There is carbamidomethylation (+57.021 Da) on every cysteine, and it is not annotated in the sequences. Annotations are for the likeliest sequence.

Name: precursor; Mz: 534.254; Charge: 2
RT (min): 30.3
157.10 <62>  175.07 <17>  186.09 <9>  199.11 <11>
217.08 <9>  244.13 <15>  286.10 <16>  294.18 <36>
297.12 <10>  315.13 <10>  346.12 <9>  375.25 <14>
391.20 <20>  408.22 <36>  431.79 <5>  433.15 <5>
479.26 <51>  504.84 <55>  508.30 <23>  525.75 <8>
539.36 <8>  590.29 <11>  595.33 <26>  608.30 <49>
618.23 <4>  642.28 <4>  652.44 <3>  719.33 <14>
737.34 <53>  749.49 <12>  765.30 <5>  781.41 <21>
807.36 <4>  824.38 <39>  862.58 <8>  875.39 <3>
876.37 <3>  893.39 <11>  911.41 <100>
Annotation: 157.10 (b2) | 175.07 (internal-SS) | 186.09 (internal-AN) | 217.08 (internal-SE) | 244.13 (b3) | 294.18 (y2) | 297.12 (internal-EAN-H2O) | 315.13 (internal-EAN) | 346.12 (internal-SEE) | 391.20 (y3-NH3) | 408.22 (y3) | 433.15 (internal-SSEE) | 479.26 (y4) | 590.29 (y5-H2O) | 608.30 (y5) | 642.28 (b7-H2O) | 719.33 (y6-H2O) | 737.34 (y6) | 807.36 (y7-NH3) | 824.38 (y7) | 893.39 (y8-H2O) | 911.41 (y8)
Suggested sequence: GVSSEEANFK [0.99]
Elemental formula: C45H70N12O18 | Bonds covered: 7 of 9 | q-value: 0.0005 | Protein match: Apolipoprotein B-100 (LOC106571178, A0A1S3M854) | Neutral mass: 1066.493 Da

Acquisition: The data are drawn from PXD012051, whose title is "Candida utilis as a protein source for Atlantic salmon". The sample comes from Salmo salar. Experimental condition: material: blood plasma. The proteins underwent trypsin digestion. Instrument used: Q Exactive.